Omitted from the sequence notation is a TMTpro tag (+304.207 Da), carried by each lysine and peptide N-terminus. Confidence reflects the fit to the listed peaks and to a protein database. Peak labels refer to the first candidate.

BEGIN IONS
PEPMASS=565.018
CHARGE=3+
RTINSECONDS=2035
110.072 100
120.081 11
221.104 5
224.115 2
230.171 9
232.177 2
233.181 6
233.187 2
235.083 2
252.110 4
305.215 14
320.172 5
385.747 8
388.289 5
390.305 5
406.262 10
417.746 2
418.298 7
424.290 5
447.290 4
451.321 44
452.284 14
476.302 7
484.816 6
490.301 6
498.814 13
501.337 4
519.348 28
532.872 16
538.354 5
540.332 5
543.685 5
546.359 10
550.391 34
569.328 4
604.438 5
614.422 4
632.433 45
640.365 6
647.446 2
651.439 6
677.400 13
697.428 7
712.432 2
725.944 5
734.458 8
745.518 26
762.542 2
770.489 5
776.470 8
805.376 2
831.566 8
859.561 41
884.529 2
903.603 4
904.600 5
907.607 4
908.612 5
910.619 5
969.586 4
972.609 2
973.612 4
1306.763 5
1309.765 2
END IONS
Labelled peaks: 110.072 is immonium H | 224.115 is int(NH-28) | 252.110 is int(NH) | 305.215 is intact tag | 385.747 is y4-64^2+ | 406.262 is b1 | 417.746 is y4^2+ | 451.321 is y1 | 490.301 is b6-17^2+ | 498.814 is b6^2+ | 501.337 is b2-18 | 519.348 is b2 | 543.685 is parent-64^3+ | 550.391 is y2 | 604.438 is a3 | 614.422 is b3-18 | 632.433 is b3 | 697.428 is y3 | 745.518 is b4 | 770.489 is y4-64 | 831.566 is a5 | 859.561 is b5 | 884.529 is y5-64
Best match: TLLLNHM(ox)VK 99%
PTMs: oxidation on M7
Bond coverage: 8 of 8
Protein match: Transforming growth factor-beta-induced protein ig-h3 (Tgfbi, P82198)
Location: 433-441
Protein's organism: Mus musculus
Residues whose order the peaks leave open: none

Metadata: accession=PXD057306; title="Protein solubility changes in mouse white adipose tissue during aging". The material is from Mus musculus. The study examines how protein solubility (the insoluble proteome) changes in mouse white adipose tissue with aging. Soluble and insoluble tissue fractions were labeled with 18-plex TMT, pooled into one mix, and analyzed as a series of basic pH reverse phase fractions. The sample: run type: fraction series; material: white adipose tissue; fraction: basic pH reverse phase fraction 40. Digestion enzyme: trypsin. Note that the data were acquired on Q Exactive HF with HCD fragmentation.